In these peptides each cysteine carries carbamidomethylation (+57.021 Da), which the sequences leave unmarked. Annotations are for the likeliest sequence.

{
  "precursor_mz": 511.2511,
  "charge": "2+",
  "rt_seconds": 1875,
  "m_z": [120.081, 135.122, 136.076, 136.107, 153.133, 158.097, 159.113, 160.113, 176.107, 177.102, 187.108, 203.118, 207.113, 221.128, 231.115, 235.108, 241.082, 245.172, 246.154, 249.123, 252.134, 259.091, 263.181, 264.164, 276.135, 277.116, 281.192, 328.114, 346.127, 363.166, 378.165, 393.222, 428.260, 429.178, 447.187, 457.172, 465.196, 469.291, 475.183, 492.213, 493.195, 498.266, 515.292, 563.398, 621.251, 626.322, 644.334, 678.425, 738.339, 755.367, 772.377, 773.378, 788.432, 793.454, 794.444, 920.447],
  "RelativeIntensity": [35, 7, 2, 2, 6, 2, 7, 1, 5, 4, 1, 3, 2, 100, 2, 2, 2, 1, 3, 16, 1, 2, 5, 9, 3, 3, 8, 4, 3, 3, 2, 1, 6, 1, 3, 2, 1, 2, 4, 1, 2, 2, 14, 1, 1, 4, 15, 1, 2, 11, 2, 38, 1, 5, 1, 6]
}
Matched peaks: 221.13 (a2), 773.38 (y6), 120.08 (immonium F), 249.12 (b2), 644.33 (y5), 515.29 (y4), 755.37 (y6-H2O), 264.16 (y2-NH3), 281.19 (y2), 135.12 (y1-H2O), 920.45 (y7), 428.26 (y3), 153.13 (y1), 263.18 (y2-H2O), 328.11 (int(EES-H2O)), 626.32 (y5-H2O), 346.13 (int(EES)), 277.12 (int(FE)), 363.17 (int(SFQ)), 276.14 (int(FQ)), 207.11 (int(SF-CO)), 136.11 (y1-NH3), 235.11 (int(SF)), 493.20 (int(FEES)), 259.09 (int(EE)), 498.27 (y4-NH3), 231.12 (b2-H2O), 241.08 (int(EE-H2O)), 378.17 (b3)
Peptide matches:
* TFEESFQK[Label:13C(6)], probability 99%
PTMs: a heavy SILAC label on K8
Theoretical neutral mass: 1020.4860 Da
Error: +1.7 ppm
Intensity explained: 84%
Backbone bonds with an ion: 7 of 7
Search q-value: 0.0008
Source protein: Carbamoyl-phosphate synthase [ammonia], mitochondrial (Cps1, Q8C196)
Position in protein: 804-811
Protein's organism: Mus musculus
Residues the ladder does not order: none

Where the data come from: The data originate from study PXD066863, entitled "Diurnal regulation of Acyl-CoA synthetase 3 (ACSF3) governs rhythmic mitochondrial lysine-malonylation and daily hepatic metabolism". Sample origin: Mus musculus. Liver extracts in 8 M urea with inhibitors, mixed with heavy SILAC reference, reduced, alkylated, LysC/trypsin digested, HLB desalted; anti-malonyl-lysine immunoaffinity enrichment; nanoLC C18 90-min gradient on Orbitrap Exploris 480. Recorded for this sample: material: liver; genotype: Acsf3 knockdown (sh-Acsf3); time: 21 hour; extract: anti-malonyl-lysine antibody enrichment; spike-in: heavy SILAC liver reference mix. Cleavage enzyme: trypsin. The instrument in this experiment was Orbitrap Exploris 480; ions were fragmented by HCD.